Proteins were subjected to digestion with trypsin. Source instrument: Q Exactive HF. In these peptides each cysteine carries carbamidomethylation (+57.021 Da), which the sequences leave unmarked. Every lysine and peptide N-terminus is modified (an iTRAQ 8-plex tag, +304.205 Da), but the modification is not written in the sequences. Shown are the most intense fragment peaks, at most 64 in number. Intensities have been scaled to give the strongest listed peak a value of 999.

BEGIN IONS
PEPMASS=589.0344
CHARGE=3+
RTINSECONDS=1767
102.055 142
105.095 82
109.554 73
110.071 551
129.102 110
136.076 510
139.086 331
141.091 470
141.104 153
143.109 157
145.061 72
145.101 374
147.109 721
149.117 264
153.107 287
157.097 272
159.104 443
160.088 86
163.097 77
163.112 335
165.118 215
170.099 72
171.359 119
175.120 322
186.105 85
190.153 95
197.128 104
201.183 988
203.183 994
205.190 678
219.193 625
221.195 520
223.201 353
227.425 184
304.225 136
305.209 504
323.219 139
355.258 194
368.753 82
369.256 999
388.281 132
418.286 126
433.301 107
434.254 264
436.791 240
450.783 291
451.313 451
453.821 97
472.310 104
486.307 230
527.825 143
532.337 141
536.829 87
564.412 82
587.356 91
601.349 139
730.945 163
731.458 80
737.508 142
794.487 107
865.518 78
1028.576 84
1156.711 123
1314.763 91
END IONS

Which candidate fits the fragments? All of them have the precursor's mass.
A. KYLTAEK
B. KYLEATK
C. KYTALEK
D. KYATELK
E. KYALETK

Candidate D. Number of matched b and y ions: 7 for A, 7 for B, 8 for C, 11 for D and 9 for E.

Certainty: 99%
Annotated peaks: {"b1^2": 369.256, "imm(Y)": 136.076, "cleaved tag": 305.209, "y1": 451.313, "b2^2": 450.783, "b3^2": 486.307, "b4-H2O^2": 527.825, "b1": 737.508, "imm(E)": 102.055, "b5^2": 601.349, "y1-H2O": 433.301, "y4": 794.487, "b6": 1314.763, "b4^2": 536.829, "y6": 1028.576, "y5": 865.518}